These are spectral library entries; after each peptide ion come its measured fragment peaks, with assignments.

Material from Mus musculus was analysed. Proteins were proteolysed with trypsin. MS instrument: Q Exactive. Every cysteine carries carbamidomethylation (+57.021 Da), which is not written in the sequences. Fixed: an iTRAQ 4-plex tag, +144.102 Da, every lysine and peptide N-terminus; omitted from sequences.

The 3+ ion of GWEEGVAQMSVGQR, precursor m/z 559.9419
101.071 49 [imm(Q)] / 104.053 42 [imm(M)] / 120.081 30 / 136.076 45 / 158.092 40 [y1-NH3] /
159.113 43 / 175.119 173 [y1] / 183.076 43 / 186.087 44 [int GQ] / 200.103 125 [int AQ] /
202.130 55 [b1] / 246.156 71 / 286.151 35 [y2-NH3] / 326.146 83 / 343.172 83 [y3-NH3] /
360.197 240 [y3] / 388.211 121 [b2] / 394.197 59 [y7-H2O++] / 442.240 34 [y4-NH3] / 459.267 167 [y4] /
489.258 55 [a3] / 517.253 309 [b3] / 546.299 596 [y5] / 646.296 188 [b4] / 659.330 30 [y6-H2O] /
677.340 525 [y6] / 685.306 62 [b5-H2O] / 701.313 58 / 703.317 999 [b5] / 774.391 158 [a6] /
787.388 32 [y7-H2O] / 788.372 174 [y7-NH3] / 802.386 388 [b6] / 805.399 223 [y7] / 841.398 39 /
859.409 47 [y8-NH3] / 873.423 135 [b7] / 876.436 172 [y8] / 973.581 30 / 1001.482 52 [b8]
Reliability: high

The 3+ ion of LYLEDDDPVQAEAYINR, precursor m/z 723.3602
101.071 56 [imm(Q)] / 110.071 100 / 120.081 77 / 136.076 157 [imm(Y)] / 145.108 117 [intact tag] /
169.134 159 [int PV-CO] / 175.119 199 [y1] / 196.061 51 / 197.129 76 [int PV] / 201.087 78 [int AE] /
231.061 61 [int DD] / 258.193 130 [b1] / 272.137 106 [y2-NH3] / 289.162 88 [y2] / 291.215 379 /
312.119 57 / 325.186 85 [int PVQ] / 329.145 50 [int QAE] / 402.246 129 [y3] / 404.298 54 /
406.242 68 / 420.233 52 / 421.256 215 [b2] / 473.740 94 [y8-H2O++] / 506.346 71 [a3] /
534.342 263 [b3] / 565.309 214 [y4] / 636.346 375 [y5] / 663.385 234 [b4] / 765.390 330 [y6] /
778.411 198 [b5] / 836.426 472 [y7] / 893.438 225 [b6] / 946.474 107 [y8-H2O] / 947.461 188 [y8-NH3] /
964.485 479 [y8] / 990.455 105 [b7-H2O] / 1008.465 999 [b7] / 1063.560 66 [y9] / 1204.583 53 [b9]
Reliability: high

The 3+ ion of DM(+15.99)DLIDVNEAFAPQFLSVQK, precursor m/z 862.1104
110.071 381 / 120.081 815 [imm(F)] / 133.043 199 / 136.076 647 / 145.108 504 [intact tag] /
159.092 240 / 175.119 575 / 183.149 164 / 187.108 159 [int SV] / 226.082 252 [int NE-H2O] /
226.119 708 [int PQ] / 228.183 172 / 244.093 348 [int NE] / 258.193 178 / 291.215 999 [y1] /
373.187 307 [int PQF] / 386.252 274 / 388.269 246 / 402.246 383 [y2-NH3] / 419.273 321 [y2] /
458.201 216 [b3-CH4SO] / 499.336 201 / 518.341 236 [y3] / 522.199 583 [b3] / 571.284 255 [b4-CH4SO] /
603.277 284 / 605.375 480 [y4] / 628.380 654 / 635.283 745 [b4] / 718.458 283 [y5] /
748.367 567 [b5] / 755.477 539 / 791.443 322 / 799.396 352 [b6-CH4SO] / 818.457 174 /
865.528 347 [y6] / 962.460 387 [b7] / 1037.558 161 / 1066.517 185 / 1090.640 450 [y8]
Reliability: high